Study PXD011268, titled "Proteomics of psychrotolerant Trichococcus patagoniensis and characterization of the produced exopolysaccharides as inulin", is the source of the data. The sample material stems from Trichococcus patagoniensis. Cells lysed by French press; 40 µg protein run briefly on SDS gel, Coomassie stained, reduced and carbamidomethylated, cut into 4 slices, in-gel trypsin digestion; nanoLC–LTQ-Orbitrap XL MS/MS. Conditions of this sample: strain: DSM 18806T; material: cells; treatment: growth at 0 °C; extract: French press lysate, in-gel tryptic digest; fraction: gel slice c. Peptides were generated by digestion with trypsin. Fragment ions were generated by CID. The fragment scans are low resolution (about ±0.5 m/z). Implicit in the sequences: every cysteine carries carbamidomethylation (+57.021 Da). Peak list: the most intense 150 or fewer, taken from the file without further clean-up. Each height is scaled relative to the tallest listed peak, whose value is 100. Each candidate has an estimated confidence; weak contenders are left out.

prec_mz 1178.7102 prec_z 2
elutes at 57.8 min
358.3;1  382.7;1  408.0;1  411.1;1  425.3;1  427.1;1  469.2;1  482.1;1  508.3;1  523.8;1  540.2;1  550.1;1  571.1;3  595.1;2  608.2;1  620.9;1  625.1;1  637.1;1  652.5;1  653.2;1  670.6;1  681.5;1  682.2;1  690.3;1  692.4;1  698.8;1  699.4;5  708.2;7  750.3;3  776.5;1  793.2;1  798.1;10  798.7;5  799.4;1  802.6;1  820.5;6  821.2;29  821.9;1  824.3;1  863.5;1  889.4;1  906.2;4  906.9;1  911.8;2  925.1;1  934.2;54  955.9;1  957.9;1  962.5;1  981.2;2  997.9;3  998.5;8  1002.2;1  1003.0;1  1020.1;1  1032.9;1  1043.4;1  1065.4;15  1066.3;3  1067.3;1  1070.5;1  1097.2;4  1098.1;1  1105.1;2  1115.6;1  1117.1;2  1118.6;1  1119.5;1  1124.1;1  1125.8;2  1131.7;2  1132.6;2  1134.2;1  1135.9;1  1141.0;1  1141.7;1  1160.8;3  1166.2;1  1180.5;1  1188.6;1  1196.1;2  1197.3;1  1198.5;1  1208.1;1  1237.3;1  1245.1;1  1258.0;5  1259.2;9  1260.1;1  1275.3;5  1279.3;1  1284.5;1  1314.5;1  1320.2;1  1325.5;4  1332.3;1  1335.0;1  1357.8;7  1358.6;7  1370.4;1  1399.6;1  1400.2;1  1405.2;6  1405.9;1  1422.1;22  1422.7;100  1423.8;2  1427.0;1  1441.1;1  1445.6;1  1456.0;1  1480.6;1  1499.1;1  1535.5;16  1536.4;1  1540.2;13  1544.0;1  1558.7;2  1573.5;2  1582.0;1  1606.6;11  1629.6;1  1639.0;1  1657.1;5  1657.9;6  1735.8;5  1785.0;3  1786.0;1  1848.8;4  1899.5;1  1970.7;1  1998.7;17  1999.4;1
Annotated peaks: 571.1: y5, 750.3: b7, 798.1: y7, 821.2: b8, 906.2: a9, 934.2: b9, 998.5: y9, 1065.4: y20++, 1097.2: y10, 1098.1: y10 M+1, 1325.5: y12, 1422.7: y13, 1423.8: y13 M+1, 1535.5: y14, 1536.4: y14 M+1, 1558.7: b15, 1606.6: y15, 1657.9: b16, 1735.8: y16, 1848.8: y17
Shortlist:
1) IIPAILEALPEVVSIVQNVNPK 99%
Chemical formula: C109H186N26O31; Calculated mass: 2355.3777 Da; Precursor error: +11.9 ppm; Bond coverage: 12 of 21; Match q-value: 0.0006